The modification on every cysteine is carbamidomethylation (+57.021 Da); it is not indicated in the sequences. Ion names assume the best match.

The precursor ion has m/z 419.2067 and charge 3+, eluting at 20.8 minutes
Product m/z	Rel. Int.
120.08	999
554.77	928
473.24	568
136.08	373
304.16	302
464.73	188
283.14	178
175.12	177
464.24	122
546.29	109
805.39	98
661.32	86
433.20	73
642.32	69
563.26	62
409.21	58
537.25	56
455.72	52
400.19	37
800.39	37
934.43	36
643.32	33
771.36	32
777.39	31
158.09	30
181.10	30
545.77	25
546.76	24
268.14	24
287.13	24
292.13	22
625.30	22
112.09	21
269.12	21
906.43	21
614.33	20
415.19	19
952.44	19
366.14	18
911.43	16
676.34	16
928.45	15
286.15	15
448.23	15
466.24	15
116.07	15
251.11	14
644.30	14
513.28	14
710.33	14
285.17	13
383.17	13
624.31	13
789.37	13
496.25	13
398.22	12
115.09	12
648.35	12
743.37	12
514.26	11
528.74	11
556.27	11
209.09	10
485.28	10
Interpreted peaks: immonium F at 120.08, y8++ at 554.77, y7++ at 473.24, immonium Y at 136.08, y2 at 304.16, y7-NH3++ at 464.73, a2 at 283.14, y1 at 175.12, y7-H2O++ at 464.24, y4 at 546.29, y5 at 661.32, y3 at 433.20, internal YQRD at 563.26, y6++ at 409.21, internal QRD at 400.19, y6-NH3 at 800.39, y1-NH3 at 158.09, y8-H2O++ at 545.77, y2-NH3 at 287.13, internal YQ at 292.13, immonium R-NH3 at 112.09, y3-H2O at 415.19, y7-NH3 at 928.45, y2-H2O at 286.15, internal YQR at 448.23, internal QRDL at 513.28, b5 at 710.33, internal QR at 285.17, internal RDLE at 514.26
Best candidate: FYQRDLEER, probability 0.99
PTMs: none
Molecular formula: C55H82N16O18
Precursor error: -0.8 ppm
Intensity explained: 84%
Bonds covered: 8 of 8
Precursor neutral mass: 1254.598 Da

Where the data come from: Fragmentation = HCD. No biological sample was used; the peptides were synthesised.